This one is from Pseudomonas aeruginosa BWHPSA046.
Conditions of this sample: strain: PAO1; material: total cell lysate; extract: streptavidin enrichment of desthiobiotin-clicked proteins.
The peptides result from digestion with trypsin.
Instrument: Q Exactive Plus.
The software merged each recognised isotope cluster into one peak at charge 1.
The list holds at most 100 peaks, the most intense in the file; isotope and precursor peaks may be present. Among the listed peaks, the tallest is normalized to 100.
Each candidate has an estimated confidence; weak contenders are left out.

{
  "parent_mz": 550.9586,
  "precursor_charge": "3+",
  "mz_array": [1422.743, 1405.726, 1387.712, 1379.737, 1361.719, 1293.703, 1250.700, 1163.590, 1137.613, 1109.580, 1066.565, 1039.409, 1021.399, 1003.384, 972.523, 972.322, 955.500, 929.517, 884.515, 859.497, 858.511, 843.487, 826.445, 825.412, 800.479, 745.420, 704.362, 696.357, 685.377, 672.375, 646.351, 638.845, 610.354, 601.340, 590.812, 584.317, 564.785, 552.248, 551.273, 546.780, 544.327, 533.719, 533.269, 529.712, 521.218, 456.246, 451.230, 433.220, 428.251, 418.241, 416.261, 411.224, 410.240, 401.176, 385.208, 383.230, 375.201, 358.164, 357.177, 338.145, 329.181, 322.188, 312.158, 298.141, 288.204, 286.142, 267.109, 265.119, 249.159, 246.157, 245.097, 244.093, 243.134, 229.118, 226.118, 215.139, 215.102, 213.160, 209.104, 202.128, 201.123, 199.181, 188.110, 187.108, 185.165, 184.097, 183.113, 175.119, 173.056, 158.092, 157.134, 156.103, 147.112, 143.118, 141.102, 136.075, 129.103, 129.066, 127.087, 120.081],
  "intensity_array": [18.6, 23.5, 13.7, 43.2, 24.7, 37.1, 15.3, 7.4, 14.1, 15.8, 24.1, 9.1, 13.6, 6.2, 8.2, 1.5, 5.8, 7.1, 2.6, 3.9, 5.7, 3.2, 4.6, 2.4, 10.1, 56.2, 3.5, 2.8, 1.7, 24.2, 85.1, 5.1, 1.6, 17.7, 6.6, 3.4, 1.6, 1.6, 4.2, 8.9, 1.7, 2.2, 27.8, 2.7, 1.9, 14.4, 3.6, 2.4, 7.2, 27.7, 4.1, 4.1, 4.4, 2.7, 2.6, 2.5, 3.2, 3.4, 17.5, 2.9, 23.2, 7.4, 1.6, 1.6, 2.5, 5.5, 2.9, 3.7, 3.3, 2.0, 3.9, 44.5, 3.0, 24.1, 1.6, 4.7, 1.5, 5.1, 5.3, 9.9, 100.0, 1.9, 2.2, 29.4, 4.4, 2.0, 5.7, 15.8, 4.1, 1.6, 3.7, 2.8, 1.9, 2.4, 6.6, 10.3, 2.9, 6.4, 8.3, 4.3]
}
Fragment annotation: 175.12 [y1], 288.20 [y2], 416.26 [y3], 544.33 [y4], 601.34 [y5], 672.38 [y6], 843.49 [y7], 972.52 [y8], 1109.58 [y9], 590.81 [y10 2+], 1293.70 [y11], 1422.74 [y12], 229.12 [b2], 358.16 [b3], 158.09 [y1-NH3], 584.32 [y5-NH3], 826.45 [y7-NH3], 955.50 [y8-NH3], 546.78 [y9-NH3 2+], 1163.59 [y10-NH3], 638.85 [y11-NH3 2+], 1405.73 [y12-NH3], 201.12 [a2], 322.19 [LAH internal], 338.15 [AHE internal], 451.23 [ELAH internal], 202.13 [a2 isotope]
Peptide call: DLELAHEK[Carbamyl]AGQQLR (good, 85%)
PTMs: carbamylation on K8
Formula: C69H115N23O24
Explained intensity: 35%
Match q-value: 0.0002
Species: Pseudomonas aeruginosa
Neutral mass: 1649.854 Da
Residues the ladder does not order: D1-L2